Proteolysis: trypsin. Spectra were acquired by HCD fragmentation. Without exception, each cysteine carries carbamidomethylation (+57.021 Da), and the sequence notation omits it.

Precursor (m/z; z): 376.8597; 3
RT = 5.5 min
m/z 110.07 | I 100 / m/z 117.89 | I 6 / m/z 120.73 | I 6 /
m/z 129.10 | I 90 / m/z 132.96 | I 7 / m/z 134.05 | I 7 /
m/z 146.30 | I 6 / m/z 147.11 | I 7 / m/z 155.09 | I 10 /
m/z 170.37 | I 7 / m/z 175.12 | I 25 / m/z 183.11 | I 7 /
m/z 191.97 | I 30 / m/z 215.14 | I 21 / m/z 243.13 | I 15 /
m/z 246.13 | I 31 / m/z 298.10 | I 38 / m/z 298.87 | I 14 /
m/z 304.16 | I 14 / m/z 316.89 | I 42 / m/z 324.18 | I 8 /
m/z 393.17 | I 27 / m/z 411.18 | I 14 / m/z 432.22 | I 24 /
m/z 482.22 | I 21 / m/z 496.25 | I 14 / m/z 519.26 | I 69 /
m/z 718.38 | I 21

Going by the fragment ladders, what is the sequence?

A neutral mass of 1127.557 Da follows from the precursor at m/z 376.8597 with charge 3+.

From a start of water plus a proton (19.018), the y ions read from the C-terminal end:
y1 175.12: +156.10 = R
y2 304.16: +129.04 = E
y3 432.22: +128.06 = Q
y4 519.26: +87.04 = S
y6 718.38: +199.12 = tentatively A + K, order unknown
Whole peptide (MH+) minus the last y ion: 410.18 = a gap of unknown composition

b series, read from the N-terminus, starting from a proton (1.007):
b2 298.10: +297.09 = tentatively C(+57.02) + H, order unknown
b3 411.18: +113.08 = L/I
b4 482.22: +71.04 = A

Given the precursor mass, the b ion at 482.22 and the y ion at 519.26 break bonds that are 128.09 apart: K

Partial sequence: {297.09}LAKSQER. Mass does not tell L from I, so L stands for either.

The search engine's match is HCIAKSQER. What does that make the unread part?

The gap of 297.09 is HC[Carbamidomethyl], calculated 297.090.
Peptide mass: 1127.551 Da (calculated).

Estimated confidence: almost certain, 99%
Identified fragments:
110.07  imm. H
175.12  y1
298.10  b2
304.16  y2
324.18  y5^2
393.17  b3-H2O
411.18  b3
432.22  y3
482.22  b4
496.25  y8^2
519.26  y4
718.38  y6